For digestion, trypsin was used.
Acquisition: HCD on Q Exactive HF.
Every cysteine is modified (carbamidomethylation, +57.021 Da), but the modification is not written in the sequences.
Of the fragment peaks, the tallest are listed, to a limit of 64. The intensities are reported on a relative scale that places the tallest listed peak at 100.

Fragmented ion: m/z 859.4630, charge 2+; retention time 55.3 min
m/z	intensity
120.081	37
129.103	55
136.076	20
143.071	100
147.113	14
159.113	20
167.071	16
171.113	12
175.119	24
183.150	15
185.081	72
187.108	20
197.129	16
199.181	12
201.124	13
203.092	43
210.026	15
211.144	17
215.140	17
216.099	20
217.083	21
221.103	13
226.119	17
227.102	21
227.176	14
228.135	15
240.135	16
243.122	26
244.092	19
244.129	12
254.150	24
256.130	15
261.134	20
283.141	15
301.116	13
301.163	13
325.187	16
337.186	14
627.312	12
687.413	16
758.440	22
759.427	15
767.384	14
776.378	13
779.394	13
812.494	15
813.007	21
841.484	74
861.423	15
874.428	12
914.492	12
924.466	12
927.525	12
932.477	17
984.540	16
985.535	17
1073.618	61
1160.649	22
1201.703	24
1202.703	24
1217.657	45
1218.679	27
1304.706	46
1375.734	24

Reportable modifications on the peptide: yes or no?
None to report.

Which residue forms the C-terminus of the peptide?
Arginine [R].

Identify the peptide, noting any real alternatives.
{"GLTAASGSPAFATLVAQR": "very high, 99%"}

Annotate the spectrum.
ion	m/z
y1 +R	175.119
y6	687.413
y7 +A	758.440
y10 +PAF	1073.618
y11 +S	1160.649
y12 +G	1217.657
y13 +S	1304.706
y14 +A	1375.734
b2 +GL	171.113
b3-H2O	254.150
b4-H2O	325.187
b8-H2O	627.312
int. ASG	216.099
int. TAA-H2O	226.119
int. TAA	244.129
int. SPA	256.130
imm. F	120.081